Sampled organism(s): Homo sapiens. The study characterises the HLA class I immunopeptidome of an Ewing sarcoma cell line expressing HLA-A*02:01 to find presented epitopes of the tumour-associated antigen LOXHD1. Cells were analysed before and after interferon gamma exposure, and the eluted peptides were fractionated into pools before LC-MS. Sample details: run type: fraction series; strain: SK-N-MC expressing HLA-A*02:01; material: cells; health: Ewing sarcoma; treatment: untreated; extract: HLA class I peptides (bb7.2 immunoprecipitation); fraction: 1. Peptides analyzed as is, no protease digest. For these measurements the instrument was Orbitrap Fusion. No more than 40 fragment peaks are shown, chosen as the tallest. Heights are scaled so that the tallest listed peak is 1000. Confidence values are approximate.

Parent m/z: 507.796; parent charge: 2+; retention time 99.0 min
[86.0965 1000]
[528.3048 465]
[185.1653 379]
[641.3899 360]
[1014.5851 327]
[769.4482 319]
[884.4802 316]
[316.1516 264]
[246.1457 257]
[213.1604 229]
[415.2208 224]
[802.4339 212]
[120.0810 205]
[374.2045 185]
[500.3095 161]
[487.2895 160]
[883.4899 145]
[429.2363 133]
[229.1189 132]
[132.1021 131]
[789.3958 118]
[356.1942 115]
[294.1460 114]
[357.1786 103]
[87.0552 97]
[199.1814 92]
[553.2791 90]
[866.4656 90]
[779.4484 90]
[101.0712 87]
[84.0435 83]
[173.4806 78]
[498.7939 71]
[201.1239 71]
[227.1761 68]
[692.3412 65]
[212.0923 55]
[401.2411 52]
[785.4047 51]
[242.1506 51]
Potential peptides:
1. VLSDIIQNL (prob. 0.99)
Modified residues: none; Chemical formula: C45H79N11O15; Intensity explained: 84%; Cleavages seen: 6 of 8; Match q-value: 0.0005; From protein: Nck-associated protein 1-like (NCKAP1L, P55160); Location: 440-448; Residues the ladder does not order: V1-L2, S3-D4
Peak assignments:
[86.0965 1000] imm L/I
[528.3048 465] b5
[185.1653 379] a2
[641.3899 360] b6
[1014.5851 327] p
[769.4482 319] b7
[884.4802 316] unassigned
[316.1516 264] int. LSD
[246.1457 257] y2
[213.1604 229] b2
[415.2208 224] b4
[802.4339 212] y7
[120.0810 205] unassigned
[374.2045 185] y3
[500.3095 161] a5
[487.2895 160] y4
[883.4899 145] b8
[429.2363 133] int. LSDI
[229.1189 132] y2-NH3
[132.1021 131] y1
[789.3958 118] unassigned
[356.1942 115] y3-H2O
[294.1460 114] unassigned
[357.1786 103] y3-NH3
[87.0552 97] imm N
[199.1814 92] int. II-CO
[553.2791 90] unassigned
[866.4656 90] b8-NH3
[779.4484 90] unassigned
[101.0712 87] imm Q
[84.0435 83] imm Q-NH3
[173.4806 78] unassigned
[498.7939 71] p-H2O(2+)
[201.1239 71] int. LS
[227.1761 68] int. II
[692.3412 65] unassigned
[212.0923 55] unassigned
[401.2411 52] unassigned
[785.4047 51] y7-NH3
[242.1506 51] int. IQ